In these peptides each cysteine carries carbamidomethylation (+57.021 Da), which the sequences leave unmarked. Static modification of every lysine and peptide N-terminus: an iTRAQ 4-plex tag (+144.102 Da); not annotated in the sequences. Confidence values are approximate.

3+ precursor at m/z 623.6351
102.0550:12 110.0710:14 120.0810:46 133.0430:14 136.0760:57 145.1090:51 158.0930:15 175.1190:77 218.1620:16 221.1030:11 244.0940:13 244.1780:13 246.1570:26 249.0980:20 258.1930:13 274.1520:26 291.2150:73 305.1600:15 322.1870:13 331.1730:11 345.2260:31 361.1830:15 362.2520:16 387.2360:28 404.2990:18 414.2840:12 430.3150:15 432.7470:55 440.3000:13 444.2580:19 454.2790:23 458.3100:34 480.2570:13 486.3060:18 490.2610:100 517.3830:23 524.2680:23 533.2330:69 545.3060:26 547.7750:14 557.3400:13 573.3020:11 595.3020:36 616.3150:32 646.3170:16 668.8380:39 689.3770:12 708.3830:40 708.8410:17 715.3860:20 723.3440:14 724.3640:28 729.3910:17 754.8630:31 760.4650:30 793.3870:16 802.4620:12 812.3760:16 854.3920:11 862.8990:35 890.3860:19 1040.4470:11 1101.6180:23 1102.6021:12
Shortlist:
- TDGDIEDDRLAAMFR [very high]
Calculated mass: 1867.8856 Da
Explained intensity: 47%
Backbone bonds with an ion: 13 of 14
Organism: Mus musculus
Peak labels:
imm E	102.0550
imm F	120.0810
tag ion	145.1090
y1-NH3	158.0930
y1	175.1190
a1	218.1620
b1	246.1570
y2-NH3	305.1600
y2	322.1870
b2	361.1830
y7^2+	432.7470
y8^2+	490.2610
y4	524.2680
b4	533.2330
y9^2+	547.7750
y5	595.3020
b5	646.3170
y11^2+	668.8380
y6	708.3830
b12^2+	708.8410
y13^2+	754.8630
y14^2+	812.3760
b7	890.3860

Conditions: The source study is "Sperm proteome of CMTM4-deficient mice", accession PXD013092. The sample originates from Mus musculus. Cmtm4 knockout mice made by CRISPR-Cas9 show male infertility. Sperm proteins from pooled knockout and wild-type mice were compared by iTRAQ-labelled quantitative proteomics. Sample conditions: material: sperm; itraq mix: Cmtm4 knockout and wild type. Cleavage enzyme: trypsin. Acquired on Q Exactive.